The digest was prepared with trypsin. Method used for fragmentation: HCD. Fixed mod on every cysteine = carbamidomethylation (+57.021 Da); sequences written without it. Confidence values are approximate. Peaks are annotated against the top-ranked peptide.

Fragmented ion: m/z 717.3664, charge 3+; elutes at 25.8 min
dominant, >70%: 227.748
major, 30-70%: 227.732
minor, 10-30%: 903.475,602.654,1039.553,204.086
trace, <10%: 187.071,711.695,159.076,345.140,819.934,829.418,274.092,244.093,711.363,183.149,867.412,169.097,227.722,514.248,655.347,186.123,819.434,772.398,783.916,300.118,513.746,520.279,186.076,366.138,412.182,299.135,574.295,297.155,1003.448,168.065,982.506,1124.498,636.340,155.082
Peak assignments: 574.295 = y5, 772.398 = y7 +PT, 829.418 = y8 +G, 1039.553 = y10 +PL, 520.279 = y10^2+, 783.916 = y16^2+, 819.434 = y17^2+ +A, 903.475 = y19^2+ +PA, 636.340 = y20^3+ +T, 982.506 = y21^2+ +G, 655.347 = y21^3+, 187.071 = b2 +GE, 244.093 = b3 +G, 345.140 = b4 +T, 159.076 = a2, 711.363 = prec-H2O^3+, 711.695 = prec-NH3^3+, 297.155 = int(PAAG), 412.182 = int(PAAGD), 819.934 = y17^2+ isotope
Peptide call: GEGTPAAGDGLGKPLGPTPSQSR [90%]
Modified residues: none; Molecular formula: C90H148N28O33; Monoisotopic mass: 2149.0764 Da; Precursor error: +0.5 ppm; Share of listed intensity explained: 37%; Bonds covered: 9 of 22; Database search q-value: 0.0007; Residues the ladder does not order: G1-E2, P5-A6, G8-K13, P14-L15, P17-T18, P19-R23